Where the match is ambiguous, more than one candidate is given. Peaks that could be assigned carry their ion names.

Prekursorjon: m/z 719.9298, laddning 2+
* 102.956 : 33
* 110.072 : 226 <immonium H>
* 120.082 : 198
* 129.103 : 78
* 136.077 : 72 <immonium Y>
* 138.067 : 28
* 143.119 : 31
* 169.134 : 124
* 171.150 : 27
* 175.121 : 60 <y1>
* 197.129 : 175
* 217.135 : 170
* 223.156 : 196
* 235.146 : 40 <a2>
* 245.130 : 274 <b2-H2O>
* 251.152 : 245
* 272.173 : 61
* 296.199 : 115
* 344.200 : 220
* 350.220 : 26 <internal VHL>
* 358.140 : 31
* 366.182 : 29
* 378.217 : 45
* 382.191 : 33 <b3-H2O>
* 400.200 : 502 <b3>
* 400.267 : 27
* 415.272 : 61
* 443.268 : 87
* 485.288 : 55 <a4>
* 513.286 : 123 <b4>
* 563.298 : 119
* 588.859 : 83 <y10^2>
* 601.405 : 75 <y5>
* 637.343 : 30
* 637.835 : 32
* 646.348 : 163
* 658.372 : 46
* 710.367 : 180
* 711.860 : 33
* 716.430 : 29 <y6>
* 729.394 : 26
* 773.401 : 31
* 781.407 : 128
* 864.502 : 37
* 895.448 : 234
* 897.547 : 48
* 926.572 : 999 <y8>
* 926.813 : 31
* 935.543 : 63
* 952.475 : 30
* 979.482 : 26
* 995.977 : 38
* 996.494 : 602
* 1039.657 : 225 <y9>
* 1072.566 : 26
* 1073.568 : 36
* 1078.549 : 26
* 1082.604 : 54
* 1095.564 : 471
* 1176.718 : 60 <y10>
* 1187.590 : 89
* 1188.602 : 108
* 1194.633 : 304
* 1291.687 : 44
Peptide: YVHLPLDLVTLR (0.99)
Cleavages seen: 6 of 11
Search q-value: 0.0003
Source protein: Diphosphate--fructose-6-phosphate 1-phosphotransferase (C3Y92_15425, A0A4P6HPC6)
Position in protein: 398-409
Probable second peptide in the scan: FPVVTNAFGSFPR [z=2] - 272.17: y2, 344.20: b3, 443.27: b4, 563.30: y5, 710.37: y6, 729.39: b7, 781.41: y7, 895.45: y8, 996.49: y9, 1095.56: y10, 1194.63: y11, 1291.69: y12

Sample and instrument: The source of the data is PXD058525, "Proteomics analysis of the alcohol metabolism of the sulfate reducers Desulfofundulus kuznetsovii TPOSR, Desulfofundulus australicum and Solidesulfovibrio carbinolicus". Sample details: material: cells; genotype: wild type; treatment: electron donor: methanol; dose: 20 mM; medium: sulfate basal medium with cobalt and vitamin B12; time: mid-exponential phase. Proteins were cut into peptides with trypsin. Spectra from Orbitrap Exploris 480, fragmentation method HCD.